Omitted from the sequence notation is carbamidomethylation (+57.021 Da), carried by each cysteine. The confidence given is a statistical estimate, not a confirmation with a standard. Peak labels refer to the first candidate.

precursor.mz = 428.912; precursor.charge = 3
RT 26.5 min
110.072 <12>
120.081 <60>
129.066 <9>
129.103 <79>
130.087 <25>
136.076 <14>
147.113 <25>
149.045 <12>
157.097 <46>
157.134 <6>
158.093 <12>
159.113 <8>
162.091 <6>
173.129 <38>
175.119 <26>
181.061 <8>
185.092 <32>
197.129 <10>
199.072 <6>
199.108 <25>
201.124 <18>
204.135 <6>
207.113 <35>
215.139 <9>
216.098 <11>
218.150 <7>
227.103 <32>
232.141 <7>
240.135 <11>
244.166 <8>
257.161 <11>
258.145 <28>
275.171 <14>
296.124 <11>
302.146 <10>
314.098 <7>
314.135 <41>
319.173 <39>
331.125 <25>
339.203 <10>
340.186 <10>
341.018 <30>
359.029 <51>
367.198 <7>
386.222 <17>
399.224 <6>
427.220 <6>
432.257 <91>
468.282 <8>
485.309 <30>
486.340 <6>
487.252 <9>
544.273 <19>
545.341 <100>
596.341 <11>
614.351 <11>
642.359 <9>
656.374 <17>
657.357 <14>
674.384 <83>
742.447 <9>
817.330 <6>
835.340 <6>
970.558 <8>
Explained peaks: y1-H2O at 129.103, y4 at 485.309, y2-NH3 at 258.145, y1 at 147.113, y1-NH3 at 130.087, y2 at 275.171, y5-H2O at 596.341, y2-H2O at 257.161, y5 at 614.351, y6 at 742.447, a2 at 159.113, y8 at 970.558, y4-NH3 at 468.282
Peptide: VSQDLKEPLQK (high)
Elemental formula: C56H97N15O19
Theoretical neutral mass: 1283.7085 Da
Explained intensity: 20%
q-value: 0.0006

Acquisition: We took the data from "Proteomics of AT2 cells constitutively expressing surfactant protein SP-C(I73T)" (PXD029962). The analysed material came from Mus musculus. Sample details: strain: C57BL/6J; material: isolated lung alveolar type 2 cells; genotype: wild type (WT/CreERT). Protease used: trypsin. Measured on Q Exactive HF (HCD).